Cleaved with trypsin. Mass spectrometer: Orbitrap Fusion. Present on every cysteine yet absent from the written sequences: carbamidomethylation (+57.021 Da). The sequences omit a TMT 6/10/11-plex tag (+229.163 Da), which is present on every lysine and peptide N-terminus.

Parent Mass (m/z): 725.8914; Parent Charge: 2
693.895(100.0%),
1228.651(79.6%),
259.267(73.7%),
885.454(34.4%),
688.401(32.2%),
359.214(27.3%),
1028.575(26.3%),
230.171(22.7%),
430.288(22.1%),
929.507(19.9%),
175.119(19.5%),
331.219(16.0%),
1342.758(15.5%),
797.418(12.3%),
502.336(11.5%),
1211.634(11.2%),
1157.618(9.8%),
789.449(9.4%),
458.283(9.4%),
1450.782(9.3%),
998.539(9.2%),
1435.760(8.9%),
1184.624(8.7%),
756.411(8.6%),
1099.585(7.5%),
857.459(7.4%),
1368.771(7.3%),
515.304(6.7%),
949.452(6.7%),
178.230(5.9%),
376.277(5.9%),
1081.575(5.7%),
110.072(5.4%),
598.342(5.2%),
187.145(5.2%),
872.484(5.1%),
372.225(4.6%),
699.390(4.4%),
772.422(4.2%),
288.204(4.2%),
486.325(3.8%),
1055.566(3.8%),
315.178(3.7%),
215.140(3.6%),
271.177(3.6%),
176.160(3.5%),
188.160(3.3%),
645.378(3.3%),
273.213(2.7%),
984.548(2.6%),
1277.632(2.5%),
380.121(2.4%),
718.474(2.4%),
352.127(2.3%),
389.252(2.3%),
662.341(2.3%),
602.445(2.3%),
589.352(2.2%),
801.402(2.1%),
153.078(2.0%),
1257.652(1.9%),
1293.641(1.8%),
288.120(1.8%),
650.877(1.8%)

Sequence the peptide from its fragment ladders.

Converting the precursor at m/z 725.8914 (2+) to neutral mass gives 1449.768 Da.

y series, read from the C-terminus, starting from water plus a proton (19.018):
y1 175.119: +156.101 = R
y2 288.204: +113.085 = L/I
y3 389.252: +101.048 = T
y4 502.336: +113.084 = L/I
y 688.401: +186.065 = a gap that may be W, or A + D, or E + G (this step gives no order)
y 789.449: +101.048 = T
Going from the last y ion to the whole peptide (MH+): 661.33 = a stretch of undetermined residues

Take a proton (1.007) as the start and read the b series from the N-terminus:
b1 359.214: +358.207 = E with the terminal +229.16
b2 458.283: +99.069 = V
b3 515.304: +57.021 = G
b4 662.341: +147.037 = M(+15.99)
b 949.452: +287.111 = a gap that may be T + W (this step gives no order)

Sequence with mass gaps: EVGM(+15.99)T{186.065}LTLR. Read L as L or I.

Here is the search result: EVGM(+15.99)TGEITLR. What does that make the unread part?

186.065 Da is GE, whose residues add up to 186.064.
Whole peptide: calculated 1449.770 Da, measured 1449.768.

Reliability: 99%
Interpreted peaks: 175.119 [y1]; 288.204 [y2]; 389.252 [y3]; 502.336 [y4]; 688.401 [y6]; 789.449 [y7]; 359.214 [b1]; 458.283 [b2]; 515.304 [b3]; 662.341 [b4]; 949.452 [b7]; 271.177 [y2-17]; 372.225 [y3-17]; 772.422 [y7-17]; 872.484 [y8-64]; 929.507 [y9-64]; 1028.575 [y10-64]; 598.342 [b4-64]; 699.390 [b5-64]; 756.411 [b6-64]; 885.454 [b7-64]; 998.539 [b8-64]; 1099.585 [b9-64]; 331.219 [a1]; 430.288 [a2]; 693.895 [precursor-64^2]; 1450.782 [precursor]; 288.120 [int TGE]; 230.171 [whole tag]